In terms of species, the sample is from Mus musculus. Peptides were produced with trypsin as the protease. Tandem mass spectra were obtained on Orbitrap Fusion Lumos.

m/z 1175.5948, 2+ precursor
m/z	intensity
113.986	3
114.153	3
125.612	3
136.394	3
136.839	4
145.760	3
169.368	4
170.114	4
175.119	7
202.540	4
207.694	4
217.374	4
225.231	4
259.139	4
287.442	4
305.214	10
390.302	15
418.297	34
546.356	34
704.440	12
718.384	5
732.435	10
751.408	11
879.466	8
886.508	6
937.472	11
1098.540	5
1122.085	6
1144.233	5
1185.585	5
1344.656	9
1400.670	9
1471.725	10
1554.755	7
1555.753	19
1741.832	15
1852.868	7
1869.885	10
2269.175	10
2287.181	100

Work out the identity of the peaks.
175.119	y1 +R
751.408	y6
937.472	y8 +GE
1185.585	y10 +FT
1400.670	y13 +GGT
1471.725	y14 +A
418.297	b1 +[+304.2071]-L
546.356	b2 +Q
732.435	b3 +W
879.466	b4 +M[+15.9949]
259.139	y2-NH3
1554.755	y15-CH4SO
886.508	b5-CH4SO
390.302	a1
704.440	a3
305.214	tag ion

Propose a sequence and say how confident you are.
{"[+304.2071]-LQWM[+15.9949]AGGTFTGEALQYTR": "99%"}

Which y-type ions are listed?
y1, y6, y8, y10, y13 and y14.

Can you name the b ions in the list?
b1, b2, b3 and b4.